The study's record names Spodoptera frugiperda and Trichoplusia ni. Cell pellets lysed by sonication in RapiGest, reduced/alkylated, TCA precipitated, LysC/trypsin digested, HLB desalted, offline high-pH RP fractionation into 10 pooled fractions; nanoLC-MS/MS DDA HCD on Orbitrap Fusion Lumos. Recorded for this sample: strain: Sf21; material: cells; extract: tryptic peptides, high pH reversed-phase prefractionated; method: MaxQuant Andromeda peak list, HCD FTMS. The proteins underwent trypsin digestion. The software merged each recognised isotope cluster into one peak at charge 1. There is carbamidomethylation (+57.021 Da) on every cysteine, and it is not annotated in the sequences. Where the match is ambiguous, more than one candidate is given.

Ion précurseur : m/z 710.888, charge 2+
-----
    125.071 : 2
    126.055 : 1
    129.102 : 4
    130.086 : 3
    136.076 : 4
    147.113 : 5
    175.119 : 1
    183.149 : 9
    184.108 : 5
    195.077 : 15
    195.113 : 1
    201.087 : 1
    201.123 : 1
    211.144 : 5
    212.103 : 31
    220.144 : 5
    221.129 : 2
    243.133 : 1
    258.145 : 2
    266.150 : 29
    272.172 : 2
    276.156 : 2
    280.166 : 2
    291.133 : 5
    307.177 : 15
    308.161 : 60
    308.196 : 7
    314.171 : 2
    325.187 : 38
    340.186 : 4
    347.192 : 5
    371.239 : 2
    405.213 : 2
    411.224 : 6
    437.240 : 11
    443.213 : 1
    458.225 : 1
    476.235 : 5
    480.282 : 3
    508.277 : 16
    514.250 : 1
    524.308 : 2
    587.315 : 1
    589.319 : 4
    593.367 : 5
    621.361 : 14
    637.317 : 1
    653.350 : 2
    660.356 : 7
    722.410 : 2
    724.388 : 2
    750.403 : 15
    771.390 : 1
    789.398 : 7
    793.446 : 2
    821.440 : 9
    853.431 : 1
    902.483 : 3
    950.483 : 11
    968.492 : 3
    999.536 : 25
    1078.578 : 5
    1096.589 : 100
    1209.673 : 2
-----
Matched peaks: 147.113 -> y(1) +K; 276.156 -> y(2) +E; 347.192 -> y(3) +A; 476.235 -> y(4) +E; 589.319 -> y(5) +I; 660.356 -> y(6) +A; 789.398 -> y(7) +E; 902.483 -> y(8) +I; 999.536 -> y(9) +P; 1096.589 -> y(10) +P; 1209.673 -> y(11) +L; 212.103 -> b(2) +NP; 325.187 -> b(3) +L; 129.102 -> y(1)-18; 130.086 -> y(1)-17; 258.145 -> y(2)-18; 458.225 -> y(4)-18; 771.390 -> y(7)-18; 1078.578 -> y(10)-18; 195.077 -> b(2)-17; 307.177 -> b(3)-18; 308.161 -> b(3)-17; 405.213 -> b(4)-17; 184.108 -> a(2); 183.149 -> internal-PL-28; 195.113 -> internal-PP; 201.087 -> internal-EA; 211.144 -> internal-PL; 243.133 -> internal-IE; 308.196 -> internal-PLP; 314.171 -> internal-IEA; 340.186 -> internal-PIE; 411.224 -> internal-PIEA; 437.240 -> internal-PPIE; 443.213 -> internal-EAIE; 508.277 -> internal-PPIEA; 524.308 -> internal-PIEAI; 621.361 -> internal-PPIEAI; 653.350 -> internal-PIEAIE
Likeliest peptide: NPLPPIEAIEAEK
Certainty: confident
Modified residues: none
Molecular formula: C64H105N15O21
Monoisotopic mass: 1419.7609 Da
Intensity explained: 79%
Bond coverage: 11 of 12
Neutral mass: 1419.761 Da